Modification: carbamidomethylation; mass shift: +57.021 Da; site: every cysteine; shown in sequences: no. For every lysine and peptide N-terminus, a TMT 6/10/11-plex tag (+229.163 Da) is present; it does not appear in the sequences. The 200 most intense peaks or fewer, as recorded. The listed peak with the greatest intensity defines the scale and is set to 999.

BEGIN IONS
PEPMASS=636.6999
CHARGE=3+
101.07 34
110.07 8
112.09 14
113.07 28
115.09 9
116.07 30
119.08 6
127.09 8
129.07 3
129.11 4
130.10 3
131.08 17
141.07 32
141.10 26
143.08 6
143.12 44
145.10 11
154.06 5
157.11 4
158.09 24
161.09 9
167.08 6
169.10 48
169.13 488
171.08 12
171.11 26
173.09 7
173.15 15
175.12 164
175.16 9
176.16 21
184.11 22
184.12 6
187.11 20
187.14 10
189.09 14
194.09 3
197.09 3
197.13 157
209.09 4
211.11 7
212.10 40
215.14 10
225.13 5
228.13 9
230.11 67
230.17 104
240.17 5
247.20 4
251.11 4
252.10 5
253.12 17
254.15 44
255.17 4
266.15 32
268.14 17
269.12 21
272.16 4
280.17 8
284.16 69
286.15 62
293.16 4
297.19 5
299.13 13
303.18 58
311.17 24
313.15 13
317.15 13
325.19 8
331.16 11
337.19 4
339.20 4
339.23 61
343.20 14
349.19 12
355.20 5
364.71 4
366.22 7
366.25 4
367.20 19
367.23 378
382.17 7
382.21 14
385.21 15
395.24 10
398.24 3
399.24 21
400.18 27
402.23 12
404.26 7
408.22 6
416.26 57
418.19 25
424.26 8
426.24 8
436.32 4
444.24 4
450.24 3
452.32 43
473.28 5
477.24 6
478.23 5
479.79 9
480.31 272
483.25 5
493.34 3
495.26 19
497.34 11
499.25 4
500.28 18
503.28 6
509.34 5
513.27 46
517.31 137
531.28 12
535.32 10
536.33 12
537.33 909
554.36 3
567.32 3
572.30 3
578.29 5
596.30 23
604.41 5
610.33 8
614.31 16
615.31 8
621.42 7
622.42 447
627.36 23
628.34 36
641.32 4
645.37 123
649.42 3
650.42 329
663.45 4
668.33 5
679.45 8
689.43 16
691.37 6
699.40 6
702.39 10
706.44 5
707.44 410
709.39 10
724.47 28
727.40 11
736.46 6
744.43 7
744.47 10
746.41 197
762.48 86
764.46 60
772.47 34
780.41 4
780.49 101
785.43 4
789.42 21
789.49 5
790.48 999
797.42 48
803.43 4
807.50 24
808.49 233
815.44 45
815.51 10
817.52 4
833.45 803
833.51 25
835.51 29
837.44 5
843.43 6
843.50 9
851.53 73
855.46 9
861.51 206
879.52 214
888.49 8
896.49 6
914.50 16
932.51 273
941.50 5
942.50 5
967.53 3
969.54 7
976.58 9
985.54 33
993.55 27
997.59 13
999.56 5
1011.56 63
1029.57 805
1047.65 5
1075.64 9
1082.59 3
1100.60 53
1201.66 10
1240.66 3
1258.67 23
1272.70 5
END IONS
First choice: HLGIGTAPVSTQTLQR (confidence 99%)
Molecular formula: C80[13C]4H143N24[15N]O25
Monoisotopic mass: 1907.0791 Da
Cleavages seen: 15 of 15
Annotated peaks: [(101.07, "imm(Q)"), (110.07, "imm(H)"), (112.09, "imm(R-NH3)"), (129.11, "imm(R)"), (141.10, "AP-CO internal"), (143.12, "LG-CO internal"), (145.10, "TA-CO internal"), (157.11, "y1-H2O"), (158.09, "y1-NH3"), (161.09, "ST-CO internal"), (169.10, "AP internal"), (169.13, "PV-CO internal"), (171.08, "ST-H2O internal"), (171.11, "LG internal"), (173.09, "TA internal"), (175.12, "y1"), (184.12, "b1++"), (187.11, "VS internal"), (187.14, "TL-CO internal"), (189.09, "ST internal"), (197.13, "PV internal"), (212.10, "TQ-H2O internal"), (215.14, "TL internal"), (228.13, "GIG internal"), (230.11, "TQ internal"), (230.17, "tag ion"), (254.15, "IGT-H2O internal"), (266.15, "PVS-H2O internal"), (272.16, "IGT internal"), (284.16, "PVS internal"), (286.15, "y2-NH3"), (299.13, "STQ-H2O internal"), (303.18, "y2"), (313.15, "TQT-H2O internal"), (317.15, "STQ internal"), (325.19, "QTL-H2O internal"), (331.16, "TQT internal"), (339.23, "a1"), (343.20, "QTL internal"), (355.20, "APVS internal"), (364.71, "y6-H2O++"), (367.23, "b1"), (385.21, "PVST internal"), (399.24, "y3-NH3"), (408.22, "y7-H2O++"), (416.26, "y3"), (418.19, "STQT internal"), (444.24, "TQTL internal"), (452.32, "a2"), (479.79, "b8-H2O++"), (480.31, "b2"), (500.28, "y4-NH3"), (509.34, "a3"), (513.27, "PVSTQ internal"), (517.31, "y4"), (537.33, "b3"), (614.31, "PVSTQT internal"), (622.42, "a4"), (627.36, "y5-H2O"), (628.34, "y5-NH3"), (645.37, "y5"), (650.42, "b4"), (679.45, "a5"), (689.43, "b5-H2O"), (707.44, "b5"), (746.41, "y6"), (780.49, "a6"), (790.48, "b6-H2O"), (808.49, "b6"), (815.44, "y7-H2O"), (833.45, "y7"), (851.53, "a7"), (861.51, "b7-H2O"), (879.52, "b7"), (914.50, "y8-H2O"), (932.51, "y8"), (976.58, "b8"), (1011.56, "y9-H2O"), (1029.57, "y9"), (1047.65, "a9"), (1075.64, "b9"), (1082.59, "y10-H2O"), (1100.60, "y10"), (1201.66, "y11"), (1240.66, "y12-H2O"), (1258.67, "y12")]

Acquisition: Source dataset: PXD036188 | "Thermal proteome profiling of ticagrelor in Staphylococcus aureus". Derived from Staphylococcus aureus. Sample conditions: tmt mix: ticagrelor doses and temperatures (2D thermal proteome profiling). The proteins were cleaved with trypsin. Which instrument? Q Exactive.